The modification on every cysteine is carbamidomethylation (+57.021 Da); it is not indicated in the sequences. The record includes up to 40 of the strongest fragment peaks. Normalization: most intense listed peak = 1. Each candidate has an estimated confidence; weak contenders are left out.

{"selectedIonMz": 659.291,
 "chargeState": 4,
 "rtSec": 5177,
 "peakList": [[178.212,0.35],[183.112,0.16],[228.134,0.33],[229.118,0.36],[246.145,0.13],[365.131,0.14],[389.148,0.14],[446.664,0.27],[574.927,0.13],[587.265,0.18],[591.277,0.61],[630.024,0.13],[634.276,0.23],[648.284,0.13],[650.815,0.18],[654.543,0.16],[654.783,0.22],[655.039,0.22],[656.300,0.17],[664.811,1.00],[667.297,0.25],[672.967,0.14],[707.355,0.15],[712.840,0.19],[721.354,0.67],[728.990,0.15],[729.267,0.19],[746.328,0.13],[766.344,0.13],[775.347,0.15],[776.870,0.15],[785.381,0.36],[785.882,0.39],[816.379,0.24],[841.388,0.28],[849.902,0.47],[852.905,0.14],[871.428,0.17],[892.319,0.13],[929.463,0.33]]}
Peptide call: QRAACTQLHDFLQEYGTQGCQV and an aluminium ion in place of three protons (+23.958 Da), position not fixed by the fragments, probability 0.40
Measured neutral mass: 2633.135 Da
Interpreted peaks: 664.811 b11++ | 721.354 b12++ | 591.277 b10++ | 785.882 b13++ isotope | 785.381 b13++ | 229.118 y2-NH3 | 929.463 b8 | 228.134 y2-H2O | 816.379 b7 | 655.039 parent-NH3++++ | 654.783 parent-H2O++++ | 712.840 b12-NH3++ | 587.265 b5 | 656.300 b11-NH3++ | 776.870 b13-NH3++ | 389.148 y3-NH3 | 648.284 b16+++ | 246.145 y2 | 574.927 b14+++

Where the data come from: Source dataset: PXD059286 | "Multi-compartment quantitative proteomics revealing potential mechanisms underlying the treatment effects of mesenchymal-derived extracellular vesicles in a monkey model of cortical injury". The sample derives from Macaca mulatta. The peptides come from proteins digested with trypsin. The peptide ions were fragmented by HCD; the mass spectrometer was Orbitrap Fusion Lumos.